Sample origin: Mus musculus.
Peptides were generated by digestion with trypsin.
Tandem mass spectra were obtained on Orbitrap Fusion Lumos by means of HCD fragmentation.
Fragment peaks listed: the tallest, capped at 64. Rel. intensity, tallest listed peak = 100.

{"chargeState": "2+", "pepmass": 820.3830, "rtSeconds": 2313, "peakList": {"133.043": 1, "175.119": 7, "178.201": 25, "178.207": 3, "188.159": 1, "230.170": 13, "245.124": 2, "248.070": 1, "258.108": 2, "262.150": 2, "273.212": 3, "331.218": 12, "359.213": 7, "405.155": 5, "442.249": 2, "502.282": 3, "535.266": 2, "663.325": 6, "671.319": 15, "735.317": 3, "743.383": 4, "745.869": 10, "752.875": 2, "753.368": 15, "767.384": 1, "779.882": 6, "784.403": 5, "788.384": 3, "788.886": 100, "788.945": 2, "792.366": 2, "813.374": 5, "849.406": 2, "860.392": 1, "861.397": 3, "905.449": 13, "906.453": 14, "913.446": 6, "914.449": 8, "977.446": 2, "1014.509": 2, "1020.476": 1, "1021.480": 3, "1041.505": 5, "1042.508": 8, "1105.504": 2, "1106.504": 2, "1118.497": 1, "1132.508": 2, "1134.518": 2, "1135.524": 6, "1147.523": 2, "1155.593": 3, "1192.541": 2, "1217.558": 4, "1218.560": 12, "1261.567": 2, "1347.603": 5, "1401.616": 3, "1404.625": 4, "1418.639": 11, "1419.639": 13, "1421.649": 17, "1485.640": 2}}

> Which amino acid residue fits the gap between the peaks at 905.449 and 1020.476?
A gap of 115.027 fits aspartate (D), residue mass 115.027.

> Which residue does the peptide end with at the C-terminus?
Arginine, i.e. R.

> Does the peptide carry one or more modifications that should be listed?
Yes, the peptide carries a TMT 6/10/11-plex tag on the N-terminus, oxidation on M2 and carbamidomethylation on C9.

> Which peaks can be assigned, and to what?
ion	m/z
b(4)-CH4SO	671.32
y(7) isotope	906.45
y(7)	905.45
cleaved tag	230.17
a(1)	331.22
b(1)	359.21
y(1)	175.12
y(5)	663.33
b(6)-CH4SO	913.45
b(7)-CH4SO	1041.51
y(3)-NH3	405.16
b(5)-CH4SO	784.40
y(10)-CH4SO	1217.56
b(4)	735.32
parent-CH4SO++	788.38
y(6)	792.37
y(4)	535.27
y(9)	1134.52
y(2)-NH3	245.12
b(6)	977.45
y(2)	262.15
b(7) isotope	1106.50
b(2)-CH4SO	442.25
b(7)	1105.50
imm C(cam)	133.04
y(8)	1020.48

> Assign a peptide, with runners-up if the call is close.
(+229.16)-EM(+15.99)NDIEQIC(+57.02)SR
Match confidence: secure

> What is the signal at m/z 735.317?
At m/z 735.317 the ion is b(4), which denotes the first 4 residues (EMND), charge 1+.

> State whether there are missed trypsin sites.
No, none.